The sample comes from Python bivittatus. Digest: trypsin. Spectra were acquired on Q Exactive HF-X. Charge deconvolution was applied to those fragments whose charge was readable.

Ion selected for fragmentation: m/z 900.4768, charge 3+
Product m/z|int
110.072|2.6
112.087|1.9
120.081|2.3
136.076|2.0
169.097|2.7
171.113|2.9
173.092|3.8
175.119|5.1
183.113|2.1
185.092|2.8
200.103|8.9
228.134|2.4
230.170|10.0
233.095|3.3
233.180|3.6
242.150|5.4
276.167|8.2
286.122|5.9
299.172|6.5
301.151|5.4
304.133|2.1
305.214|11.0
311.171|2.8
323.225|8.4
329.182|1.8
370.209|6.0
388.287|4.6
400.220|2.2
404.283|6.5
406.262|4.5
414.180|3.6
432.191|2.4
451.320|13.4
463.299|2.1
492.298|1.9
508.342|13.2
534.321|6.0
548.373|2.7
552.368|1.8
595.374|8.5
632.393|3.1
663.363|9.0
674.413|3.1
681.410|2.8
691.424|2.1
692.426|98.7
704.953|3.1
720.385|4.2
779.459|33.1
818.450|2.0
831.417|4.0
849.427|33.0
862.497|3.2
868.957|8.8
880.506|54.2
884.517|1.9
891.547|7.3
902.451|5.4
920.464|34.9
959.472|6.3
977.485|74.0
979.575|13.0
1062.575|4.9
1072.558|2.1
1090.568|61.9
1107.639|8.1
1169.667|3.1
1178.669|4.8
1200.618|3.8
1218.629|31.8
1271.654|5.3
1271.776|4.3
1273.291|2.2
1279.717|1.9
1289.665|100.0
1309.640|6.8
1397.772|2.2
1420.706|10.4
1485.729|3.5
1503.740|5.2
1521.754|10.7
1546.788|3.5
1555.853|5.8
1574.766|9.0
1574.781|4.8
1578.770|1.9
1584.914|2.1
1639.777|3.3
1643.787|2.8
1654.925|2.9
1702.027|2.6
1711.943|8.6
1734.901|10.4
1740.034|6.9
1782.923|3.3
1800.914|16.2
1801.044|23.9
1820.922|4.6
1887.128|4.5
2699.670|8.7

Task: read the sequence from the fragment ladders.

The neutral mass of the precursor (m/z 900.4768, 3+) is 2698.409 Da.

Reading from the C-terminal end, the y series starts at water plus a proton (19.018):
y1 451.320: +432.302 = K(+304.21)
y2 508.342: +57.022 = G
y3 595.374: +87.032 = S
y4 692.426: +97.052 = P
y5 779.459: +87.033 = S
y6 880.506: +101.047 = T
y7 979.575: +99.069 = V
y8 1107.639: +128.064 = Q
y9 1178.669: +71.030 = A
y10 1279.717: +101.048 = T
Last y -> MH+ (whole peptide): 1419.70 = an open gap

b series, reading in from the N-terminus, initial value a proton (1.007):
b1 406.262: +405.255 = T with the terminal +304.21
b2 534.321: +128.059 = Q
b3 663.363: +129.042 = E
b4 720.385: +57.022 = G
b5 849.427: +129.042 = E
b6 920.464: +71.037 = A
b7 977.485: +57.021 = G
b8 1090.568: +113.083 = L/I
b9 1218.629: +128.061 = Q
b10 1289.665: +71.036 = A
b11 1420.706: +131.041 = M
b12 1521.754: +101.048 = T

The matching sequence is [+304.2071]-TQEGEAGLQAMTAQVTSPSGK[+304.2071], which has a calculated mass of 2698.409 Da. The steps do not tell L from I, so the letters chosen there are not shown by the ladders.

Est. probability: 99%
Annotated peaks:
  451.320 y1
  508.342 y2
  595.374 y3
  692.426 y4
  779.459 y5
  880.506 y6
  979.575 y7
  1107.639 y8
  1178.669 y9
  1279.717 y10
  406.262 b1
  534.321 b2
  663.363 b3
  720.385 b4
  849.427 b5
  920.464 b6
  977.485 b7
  1090.568 b8
  1218.629 b9
  1289.665 b10
  1420.706 b11
  1521.754 b12
  674.413 y4-H2O
  862.497 y6-H2O
  831.417 b5-H2O
  902.451 b6-H2O
  959.472 b7-H2O
  1072.558 b8-H2O
  1200.618 b9-H2O
  1271.654 b10-H2O
  1503.740 b12-H2O
  1574.781 b13-H2O
  1062.575 a8
  171.113 int GL
  173.092 int TA
  185.092 int SP
  200.103 int QA
  228.134 int QV
  233.095 int MT
  242.150 int LQ
  286.122 int AMT-H2O
  299.172 int GLQ
  301.151 int TAQ
  304.133 int AMT
  311.171 int QVT-H2O
  329.182 int QVT
  370.209 int AGLQ
  400.220 int TAQV
  432.191 int QAMT
  305.214 intact tag